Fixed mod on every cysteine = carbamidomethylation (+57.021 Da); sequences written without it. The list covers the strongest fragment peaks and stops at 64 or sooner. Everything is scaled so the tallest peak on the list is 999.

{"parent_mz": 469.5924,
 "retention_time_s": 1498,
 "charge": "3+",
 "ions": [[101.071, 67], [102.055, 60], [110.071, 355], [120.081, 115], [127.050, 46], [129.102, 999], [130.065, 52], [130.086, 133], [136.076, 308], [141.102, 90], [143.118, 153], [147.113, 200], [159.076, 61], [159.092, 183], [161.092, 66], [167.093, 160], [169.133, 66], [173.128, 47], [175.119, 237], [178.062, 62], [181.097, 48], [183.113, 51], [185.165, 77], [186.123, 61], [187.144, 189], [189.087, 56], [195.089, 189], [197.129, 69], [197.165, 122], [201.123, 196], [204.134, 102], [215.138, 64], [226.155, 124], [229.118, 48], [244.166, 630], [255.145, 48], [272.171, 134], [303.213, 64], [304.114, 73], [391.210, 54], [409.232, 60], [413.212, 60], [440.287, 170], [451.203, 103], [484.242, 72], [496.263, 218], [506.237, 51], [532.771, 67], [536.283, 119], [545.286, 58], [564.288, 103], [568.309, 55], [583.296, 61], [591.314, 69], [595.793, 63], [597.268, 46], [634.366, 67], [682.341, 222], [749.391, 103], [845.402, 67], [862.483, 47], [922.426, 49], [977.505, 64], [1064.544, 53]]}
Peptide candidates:
* KITSDLDGHPVPK	0.99
Mods: none
Theoretical neutral mass: 1405.7565 Da
Mass error: -0.8 ppm
Explained intensity: 42%
Bond coverage: 9 of 12
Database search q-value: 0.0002
Protein match: Transketolase (TKT, A0A9L0SW60)
Organism: Equus caballus
Peak annotations: 110.071 is Imm-H, 129.102 is y1-H2O, 130.086 is y1-NH3, 147.113 is y1, 226.155 is y2-H2O, 244.166 is y2, 304.114 is internal TSD, 391.210 is internal GHPV, 440.287 is y4, 484.242 is b9^2, 532.771 is b10^2, 545.286 is b5, 583.296 is y11^2, 634.366 is y6, 749.391 is y7, 862.483 is y8, 977.505 is y9, 1064.544 is b10

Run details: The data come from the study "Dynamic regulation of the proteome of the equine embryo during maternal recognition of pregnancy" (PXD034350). Organism: Equus caballus. Sample details: material: embryo (conceptus). Proteins were digested with trypsin. Instrument and fragmentation method: Q Exactive HF, HCD.